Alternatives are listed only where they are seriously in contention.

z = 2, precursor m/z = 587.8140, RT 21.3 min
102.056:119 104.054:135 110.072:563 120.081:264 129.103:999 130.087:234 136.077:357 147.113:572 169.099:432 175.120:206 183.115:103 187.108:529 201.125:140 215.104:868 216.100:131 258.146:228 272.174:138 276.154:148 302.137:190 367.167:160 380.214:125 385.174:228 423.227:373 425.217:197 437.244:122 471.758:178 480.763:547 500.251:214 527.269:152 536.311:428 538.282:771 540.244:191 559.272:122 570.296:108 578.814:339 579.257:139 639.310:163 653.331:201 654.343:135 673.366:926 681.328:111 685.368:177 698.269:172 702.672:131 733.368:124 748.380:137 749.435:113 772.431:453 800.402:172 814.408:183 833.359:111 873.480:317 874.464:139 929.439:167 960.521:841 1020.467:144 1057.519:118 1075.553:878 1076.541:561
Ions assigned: 102.056 (immonium E), 110.072 (immonium H), 120.081 (immonium F), 129.103 (y1-H2O), 130.087 (y1-NH3), 147.113 (y1), 183.115 (TV-H2O internal), 187.108 (a2), 201.125 (TV internal), 215.104 (b2), 258.146 (y2-H2O), 276.154 (y2), 302.137 (b3), 385.174 (b4-H2O), 423.227 (y3), 425.217 (STVH internal), 437.244 (y7(2+)), 471.758 (y8-H2O(2+)), 480.763 (y8(2+)), 536.311 (y4), 538.282 (y9(2+)), 578.814 (p-H2O(2+)), 639.310 (b6), 673.366 (y5), 772.431 (y6), 873.480 (y7), 960.521 (y8), 1057.519 (y9-H2O), 1075.553 (y9)
Possible identities: {"VDSTVHLFEK": "confident, 99%"}
Chemical formula: C53H83N13O17
Calculated mass: 1173.6030 Da
Error: +8.9 ppm
Bond coverage: 9 of 9
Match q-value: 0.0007
Observed mass: 1173.613 Da
Termini: one end was not made by the enzyme
Order not fixed by the main ion series: none

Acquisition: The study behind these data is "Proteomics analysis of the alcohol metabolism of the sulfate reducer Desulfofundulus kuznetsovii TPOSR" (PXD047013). The sample was taken from Desulfofundulus sp. TPOSR. Conditions of this sample: strain: TPOSR (DSM 110707); genome: GCF_011393055.1; material: cells; treatment: lactate (20 mM) as electron donor; time: mid-exponential phase. The digestion used trypsin. Mass spectrometer Orbitrap Exploris 480, fragmentation HCD.